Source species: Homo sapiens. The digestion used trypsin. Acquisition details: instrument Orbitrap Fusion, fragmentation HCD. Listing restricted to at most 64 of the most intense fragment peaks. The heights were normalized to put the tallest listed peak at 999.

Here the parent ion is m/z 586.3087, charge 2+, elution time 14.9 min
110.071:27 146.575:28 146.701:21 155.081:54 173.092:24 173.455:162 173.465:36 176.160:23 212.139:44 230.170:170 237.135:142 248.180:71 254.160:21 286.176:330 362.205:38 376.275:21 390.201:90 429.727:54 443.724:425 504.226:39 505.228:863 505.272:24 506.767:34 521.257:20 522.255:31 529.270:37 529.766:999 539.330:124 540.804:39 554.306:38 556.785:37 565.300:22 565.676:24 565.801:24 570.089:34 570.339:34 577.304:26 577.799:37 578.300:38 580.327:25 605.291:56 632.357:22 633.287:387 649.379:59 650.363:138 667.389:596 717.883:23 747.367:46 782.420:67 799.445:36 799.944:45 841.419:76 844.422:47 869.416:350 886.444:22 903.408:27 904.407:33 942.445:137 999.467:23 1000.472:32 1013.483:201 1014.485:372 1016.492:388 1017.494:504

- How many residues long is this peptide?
  8 residues long.

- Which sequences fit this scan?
  (+229.16)-C(+57.02)DQPRPGL, probability 90%

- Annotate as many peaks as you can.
  - 286.176: y3
- 539.330: y5
- 667.389: y6
- 782.420: y7
- 390.201: b1
- 505.228: b2
- 633.287: b3
- 886.444: b5
- 443.724: b5(2+)
- 650.363: y6-17
- 869.416: b5-17
- 362.205: a1
- 605.291: a3
- 577.304: prec-18(2+)
- 577.799: prec-17(2+)
- 155.081: internal-PG
- 254.160: internal-PR
- 230.170: cleaved tag
- 578.300: prec-17(2+) iso1

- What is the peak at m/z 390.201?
  mz=390.201; ion=b1; description=the first residue (C), charge 1+